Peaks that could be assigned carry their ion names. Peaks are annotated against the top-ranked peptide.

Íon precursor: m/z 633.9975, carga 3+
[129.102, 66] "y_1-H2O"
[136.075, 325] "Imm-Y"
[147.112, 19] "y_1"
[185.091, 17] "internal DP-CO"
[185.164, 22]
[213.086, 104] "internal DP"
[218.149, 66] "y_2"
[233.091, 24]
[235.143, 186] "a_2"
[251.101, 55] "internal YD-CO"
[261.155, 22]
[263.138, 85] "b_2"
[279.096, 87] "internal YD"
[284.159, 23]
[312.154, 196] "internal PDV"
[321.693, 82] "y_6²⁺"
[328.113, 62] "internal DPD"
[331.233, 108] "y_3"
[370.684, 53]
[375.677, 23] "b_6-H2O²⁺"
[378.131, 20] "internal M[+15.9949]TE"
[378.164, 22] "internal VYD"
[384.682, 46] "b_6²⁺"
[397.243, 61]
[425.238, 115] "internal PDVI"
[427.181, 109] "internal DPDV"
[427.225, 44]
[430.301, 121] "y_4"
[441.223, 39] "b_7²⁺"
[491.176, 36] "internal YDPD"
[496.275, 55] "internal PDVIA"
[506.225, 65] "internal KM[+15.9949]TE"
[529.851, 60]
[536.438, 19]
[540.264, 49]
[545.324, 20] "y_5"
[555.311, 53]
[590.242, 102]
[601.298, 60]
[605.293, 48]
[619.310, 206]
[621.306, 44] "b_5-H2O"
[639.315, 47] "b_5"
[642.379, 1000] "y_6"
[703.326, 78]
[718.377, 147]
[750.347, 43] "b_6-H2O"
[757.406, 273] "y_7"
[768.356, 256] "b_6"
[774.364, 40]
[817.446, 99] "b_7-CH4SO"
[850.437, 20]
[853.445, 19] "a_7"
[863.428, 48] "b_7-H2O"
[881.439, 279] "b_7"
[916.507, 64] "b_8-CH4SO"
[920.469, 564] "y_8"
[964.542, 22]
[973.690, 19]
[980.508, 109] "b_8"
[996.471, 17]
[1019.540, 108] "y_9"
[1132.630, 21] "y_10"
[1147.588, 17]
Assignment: YVKM[+15.9949]TELVYDPDVIAK (prob. 0.99)
Modifications: oxidation on M4
Molecular formula: C87H138N18O27S
Calculated mass: 1898.9700 Da
Mass error: +0.4 ppm
Cleavages seen: 12 of 15
Taxon: Spironucleus salmonicida
Observed mass: 1898.971 Da
Order not shown by the fragments: Y1-V2, K3-T5

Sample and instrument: Derived from Spironucleus salmonicida. Conditions of this sample: extract: native anti-HA co-immunoprecipitation eluate. The protein sample was treated with trypsin for digestion. Measured on Orbitrap Fusion Lumos.